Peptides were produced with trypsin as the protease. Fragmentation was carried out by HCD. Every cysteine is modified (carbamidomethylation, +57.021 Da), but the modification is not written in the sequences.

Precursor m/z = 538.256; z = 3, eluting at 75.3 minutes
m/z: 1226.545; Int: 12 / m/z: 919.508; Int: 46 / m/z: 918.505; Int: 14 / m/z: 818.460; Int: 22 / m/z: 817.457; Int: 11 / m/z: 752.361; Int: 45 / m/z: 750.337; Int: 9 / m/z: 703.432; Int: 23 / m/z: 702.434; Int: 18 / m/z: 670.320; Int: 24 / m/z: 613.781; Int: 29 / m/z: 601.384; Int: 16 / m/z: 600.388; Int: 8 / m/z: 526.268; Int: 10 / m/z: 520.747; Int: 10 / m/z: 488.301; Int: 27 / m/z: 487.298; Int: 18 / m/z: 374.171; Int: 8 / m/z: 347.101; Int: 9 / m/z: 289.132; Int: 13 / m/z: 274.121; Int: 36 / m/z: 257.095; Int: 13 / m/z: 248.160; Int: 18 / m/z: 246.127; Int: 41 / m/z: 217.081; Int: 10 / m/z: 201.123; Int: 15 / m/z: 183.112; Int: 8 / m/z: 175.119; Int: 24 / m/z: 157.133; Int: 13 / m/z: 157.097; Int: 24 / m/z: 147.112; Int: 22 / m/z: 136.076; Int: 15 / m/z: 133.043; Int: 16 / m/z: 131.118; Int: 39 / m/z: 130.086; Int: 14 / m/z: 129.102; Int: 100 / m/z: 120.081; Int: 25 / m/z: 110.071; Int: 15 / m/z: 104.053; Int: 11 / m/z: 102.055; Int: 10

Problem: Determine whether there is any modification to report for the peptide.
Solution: Negative.

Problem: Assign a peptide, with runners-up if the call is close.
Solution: LCIGECKPEFMTK
P(correct): 99%

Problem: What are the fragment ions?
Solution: y(1) 147.112; y(2) 248.160; y(4) 526.268; y(6) 752.361; y(8) 2+ 520.747; y(10) 1226.545; y(10) 2+ 613.781; y(11) 2+ 670.320; y(12) 2+ 750.337; b(2) 274.121; y(1)-H2O 129.102; y(1)-NH3 130.086; a(2) 246.127; int(GEC) 347.101; int(PEF) 374.171; immonium E 102.055; immonium M 104.053; immonium F 120.081; immonium C(cam) 133.043